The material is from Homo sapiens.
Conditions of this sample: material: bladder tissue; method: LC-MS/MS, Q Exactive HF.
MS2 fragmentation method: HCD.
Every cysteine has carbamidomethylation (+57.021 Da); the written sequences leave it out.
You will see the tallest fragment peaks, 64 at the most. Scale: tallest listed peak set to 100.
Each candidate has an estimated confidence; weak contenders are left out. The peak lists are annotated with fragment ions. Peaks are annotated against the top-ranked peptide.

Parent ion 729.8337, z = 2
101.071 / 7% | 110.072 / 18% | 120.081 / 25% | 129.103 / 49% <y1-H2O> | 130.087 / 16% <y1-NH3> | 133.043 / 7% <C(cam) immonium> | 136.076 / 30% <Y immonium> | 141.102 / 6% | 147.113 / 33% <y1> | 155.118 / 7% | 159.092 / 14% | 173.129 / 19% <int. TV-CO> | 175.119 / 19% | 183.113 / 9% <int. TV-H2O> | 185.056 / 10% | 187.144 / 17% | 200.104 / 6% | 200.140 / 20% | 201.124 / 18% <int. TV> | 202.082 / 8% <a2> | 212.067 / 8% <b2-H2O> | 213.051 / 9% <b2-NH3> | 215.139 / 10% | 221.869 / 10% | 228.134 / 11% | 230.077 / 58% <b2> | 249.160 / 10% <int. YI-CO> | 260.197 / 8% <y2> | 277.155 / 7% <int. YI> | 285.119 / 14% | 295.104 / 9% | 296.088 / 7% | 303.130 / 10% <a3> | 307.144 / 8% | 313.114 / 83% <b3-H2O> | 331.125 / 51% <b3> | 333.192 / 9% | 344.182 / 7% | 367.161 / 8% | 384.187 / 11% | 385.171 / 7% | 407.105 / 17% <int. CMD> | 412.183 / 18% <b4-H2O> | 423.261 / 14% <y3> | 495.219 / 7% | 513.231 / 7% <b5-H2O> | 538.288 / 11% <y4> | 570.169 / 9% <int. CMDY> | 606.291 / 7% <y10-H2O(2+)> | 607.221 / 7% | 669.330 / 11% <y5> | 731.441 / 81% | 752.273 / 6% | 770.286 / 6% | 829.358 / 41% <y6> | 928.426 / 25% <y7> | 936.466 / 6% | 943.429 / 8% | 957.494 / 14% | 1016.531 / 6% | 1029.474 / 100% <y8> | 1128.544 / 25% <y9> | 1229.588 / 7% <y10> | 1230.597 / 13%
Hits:
1. DNTVTVCMDYIK [firm, 99%]
Modifications: only the fixed ones
Precursor error: -0.1 ppm
Matched intensity: 64%
Backbone bonds with an ion: 10 of 11
Precursor neutral mass: 1457.653 Da
Residues the ladder does not order: D1-N2